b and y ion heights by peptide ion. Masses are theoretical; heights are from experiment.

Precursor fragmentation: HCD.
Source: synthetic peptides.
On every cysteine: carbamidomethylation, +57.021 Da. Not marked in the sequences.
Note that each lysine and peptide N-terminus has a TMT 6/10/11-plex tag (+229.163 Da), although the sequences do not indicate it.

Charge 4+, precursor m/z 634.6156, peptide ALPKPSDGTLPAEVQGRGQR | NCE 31
mass 175.119; intensity 222; annotation y1
mass 301.207; intensity 167; annotation b1
mass 360.199; intensity 56; annotation y3
mass 400.728; intensity 833; annotation y7 2+
mass 414.291; intensity 333; annotation b2
mass 434.805; intensity 722; annotation b4 2+
mass 526.847; intensity 56; annotation b6 2+
mass 549.294; intensity 167; annotation y10 2+
mass 584.361; intensity 1000; annotation b7 2+
mass 605.836; intensity 56; annotation y11 2+
mass 612.871; intensity 111; annotation b8 2+
mass 663.395; intensity 389; annotation b9 2+
mass 684.871; intensity 1000; annotation y13 2+
mass 708.057; intensity 833; annotation y18 3+
mass 719.937; intensity 778; annotation b10 2+
mass 726.088; intensity 111; annotation b17 3+
mass 742.384; intensity 111; annotation y14 2+
mass 745.752; intensity 278; annotation y19 3+
mass 787.781; intensity 389; annotation b19 3+
mass 803.982; intensity 111; annotation b12 2+
mass 834.427; intensity 556; annotation y16 2+
mass 868.503; intensity 556; annotation b13 2+
mass 918.038; intensity 56; annotation b14 2+

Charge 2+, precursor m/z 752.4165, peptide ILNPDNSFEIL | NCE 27
mass 132.102; intensity 110; annotation y1
mass 245.186; intensity 659; annotation y2
mass 343.254; intensity 98; annotation b1
mass 374.229; intensity 61; annotation y3
mass 456.338; intensity 207; annotation b2
mass 521.297; intensity 12; annotation y4
mass 570.381; intensity 1000; annotation b3
mass 608.329; intensity 37; annotation y5
mass 667.434; intensity 12; annotation b4
mass 782.461; intensity 293; annotation b5
mass 896.504; intensity 439; annotation b6
mass 934.452; intensity 24; annotation y8
mass 983.536; intensity 634; annotation b7
mass 1130.604; intensity 232; annotation b8
mass 1259.647; intensity 964; annotation b9
mass 1372.731; intensity 24; annotation b10

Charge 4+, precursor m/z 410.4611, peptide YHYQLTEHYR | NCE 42
mass 175.119; intensity 600; annotation y1
mass 238.124; intensity 260; annotation y3 2+
mass 265.650; intensity 210; annotation b2 2+
mass 302.646; intensity 10; annotation y4 2+
mass 338.182; intensity 770; annotation y2
mass 347.182; intensity 110; annotation b3 2+
mass 353.169; intensity 30; annotation y5 2+
mass 393.234; intensity 1000; annotation b1
mass 411.211; intensity 260; annotation b4 2+
mass 475.241; intensity 370; annotation y3
mass 530.292; intensity 800; annotation b2
mass 604.284; intensity 120; annotation y4
mass 693.356; intensity 160; annotation b3
mass 705.331; intensity 170; annotation y5
mass 818.416; intensity 50; annotation y6
mass 821.414; intensity 30; annotation b4
mass 946.474; intensity 10; annotation y7

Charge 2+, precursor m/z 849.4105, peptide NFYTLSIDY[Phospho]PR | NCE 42
mass 175.119; intensity 670; annotation y1
mass 272.172; intensity 480; annotation y2
mass 344.213; intensity 1000; annotation b1
mass 491.282; intensity 560; annotation b2
mass 515.201; intensity 960; annotation y3
mass 630.228; intensity 90; annotation y4
mass 654.345; intensity 370; annotation b3
mass 743.312; intensity 60; annotation y5
mass 755.393; intensity 420; annotation b4
mass 830.344; intensity 140; annotation y6
mass 868.477; intensity 130; annotation b5
mass 943.428; intensity 70; annotation y7
mass 955.509; intensity 130; annotation b6
mass 1044.476; intensity 70; annotation y8
mass 1068.593; intensity 20; annotation b7
mass 1183.620; intensity 120; annotation b8
mass 1207.539; intensity 30; annotation y9
mass 1354.608; intensity 30; annotation y10

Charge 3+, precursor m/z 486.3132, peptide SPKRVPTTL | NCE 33
mass 132.102; intensity 611; annotation y1
mass 233.150; intensity 1000; annotation y2
mass 317.202; intensity 556; annotation b1
mass 386.260; intensity 444; annotation b3 2+
mass 431.250; intensity 722; annotation y4
mass 464.311; intensity 611; annotation b4 2+
mass 513.845; intensity 278; annotation b5 2+
mass 530.318; intensity 167; annotation y5
mass 570.869; intensity 722; annotation y8 2+
mass 612.895; intensity 222; annotation b7 2+
mass 663.419; intensity 222; annotation b8 2+